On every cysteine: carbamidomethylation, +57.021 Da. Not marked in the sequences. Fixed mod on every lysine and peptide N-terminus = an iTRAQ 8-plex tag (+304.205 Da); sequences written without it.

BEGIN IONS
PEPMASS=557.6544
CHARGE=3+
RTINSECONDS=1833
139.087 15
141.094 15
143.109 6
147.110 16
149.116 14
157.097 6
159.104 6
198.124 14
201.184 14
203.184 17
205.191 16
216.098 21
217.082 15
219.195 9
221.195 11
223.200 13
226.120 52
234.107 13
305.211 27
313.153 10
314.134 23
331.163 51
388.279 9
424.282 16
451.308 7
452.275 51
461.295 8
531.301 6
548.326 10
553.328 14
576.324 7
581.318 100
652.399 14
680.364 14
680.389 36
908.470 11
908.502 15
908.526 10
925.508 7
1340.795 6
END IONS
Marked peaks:
y2	234.107
y3	331.163
b1	452.275
b2	581.318
b3	680.389
b5	908.502
b6	1340.795
y2-H2O	216.098
y2-NH3	217.082
y3-H2O	313.153
y3-NH3	314.134
a1	424.282
a2	553.328
a3	652.399
int(PQ-CO)	198.124
int(PQ)	226.120
cleaved tag	305.211
Leading candidate: FEVIDKPQS
Match probability: 99%
Chemical formula: C62[13C]14H123N17[15N]2O22 | Precursor mass error: -5.2 ppm | Bond coverage: 6 of 8 | Protein's organism: Felis catus | Residues whose order the peaks leave open: I4-D5, Q8-S9

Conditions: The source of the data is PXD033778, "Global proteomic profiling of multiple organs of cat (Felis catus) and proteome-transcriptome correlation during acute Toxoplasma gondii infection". The sample under study is from Felis catus. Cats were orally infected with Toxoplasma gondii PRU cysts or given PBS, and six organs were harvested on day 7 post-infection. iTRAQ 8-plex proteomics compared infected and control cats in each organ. Experimental condition: time: 7 days post-infection. Peptides were produced with trypsin as the protease. Instrument | TripleTOF 5600.